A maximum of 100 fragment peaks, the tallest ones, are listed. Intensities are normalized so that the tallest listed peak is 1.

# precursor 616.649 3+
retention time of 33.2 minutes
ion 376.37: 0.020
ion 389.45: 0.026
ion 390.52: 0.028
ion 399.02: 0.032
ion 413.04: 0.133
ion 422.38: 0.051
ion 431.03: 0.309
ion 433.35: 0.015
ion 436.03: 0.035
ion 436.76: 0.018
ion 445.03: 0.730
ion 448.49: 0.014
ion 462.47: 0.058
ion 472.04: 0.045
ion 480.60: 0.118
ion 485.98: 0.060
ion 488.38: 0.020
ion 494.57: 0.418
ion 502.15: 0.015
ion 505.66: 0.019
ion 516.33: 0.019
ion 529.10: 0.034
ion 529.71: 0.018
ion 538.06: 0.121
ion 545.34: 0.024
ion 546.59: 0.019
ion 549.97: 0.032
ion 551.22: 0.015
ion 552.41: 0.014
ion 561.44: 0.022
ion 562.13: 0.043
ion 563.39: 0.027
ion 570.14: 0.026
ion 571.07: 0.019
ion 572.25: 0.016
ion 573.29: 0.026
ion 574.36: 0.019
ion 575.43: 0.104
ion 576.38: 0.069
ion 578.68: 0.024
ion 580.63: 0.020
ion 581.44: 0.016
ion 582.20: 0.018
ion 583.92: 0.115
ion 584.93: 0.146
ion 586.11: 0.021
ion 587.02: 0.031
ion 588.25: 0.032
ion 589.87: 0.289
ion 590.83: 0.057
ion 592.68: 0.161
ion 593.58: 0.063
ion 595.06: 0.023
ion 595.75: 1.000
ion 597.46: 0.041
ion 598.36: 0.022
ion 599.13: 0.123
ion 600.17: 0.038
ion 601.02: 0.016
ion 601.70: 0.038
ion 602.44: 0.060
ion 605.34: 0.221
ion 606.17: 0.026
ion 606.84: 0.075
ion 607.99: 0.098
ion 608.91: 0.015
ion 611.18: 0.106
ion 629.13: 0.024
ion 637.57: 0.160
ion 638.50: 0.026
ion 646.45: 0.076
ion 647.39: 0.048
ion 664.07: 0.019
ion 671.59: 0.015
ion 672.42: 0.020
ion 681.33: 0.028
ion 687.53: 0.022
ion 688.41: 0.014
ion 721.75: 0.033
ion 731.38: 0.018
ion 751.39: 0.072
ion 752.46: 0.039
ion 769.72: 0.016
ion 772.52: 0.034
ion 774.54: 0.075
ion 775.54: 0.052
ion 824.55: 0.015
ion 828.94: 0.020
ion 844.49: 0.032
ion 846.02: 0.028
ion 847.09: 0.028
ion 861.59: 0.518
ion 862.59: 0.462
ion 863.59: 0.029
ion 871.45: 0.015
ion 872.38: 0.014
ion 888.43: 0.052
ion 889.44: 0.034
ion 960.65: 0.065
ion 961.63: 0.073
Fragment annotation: b(5)++ = 445.03, y(8) = 861.59, b(6)++ = 494.57, y(8)++ = 431.03, b(9)++ = 637.57, b(7)++ = 538.06, y(5) = 575.43, y(6) = 646.45, y(7) = 774.54, b(4) = 751.39, y(9) = 960.65, b(5) = 888.43, b(4) 13C = 752.46, b(5) 13C = 889.44
Possible identities:
1) (+229.16)-M(+15.99)MENHVSQASVTIR | 65%
2) (+229.16)-MM(+15.99)ENHVSQASVTIR | 30%
Precursor neutral mass: 1846.925 Da

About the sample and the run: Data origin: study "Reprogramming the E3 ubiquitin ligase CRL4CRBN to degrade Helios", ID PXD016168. Source species: Homo sapiens. Recorded for this sample: run type: fraction series; strain: Jurkat; material: cells; health: T-cell acute lymphoblastic leukemia cell line; time: 4 hours; tmt channels: vehicle (DMSO) x3, ALV1 1 µM, ALV2 1 µM; fraction: 12. The enzyme used for digestion was trypsin. Mass spectrometer Orbitrap Fusion Lumos, fragmentation CID. Fragment tolerance: 0.5 m/z.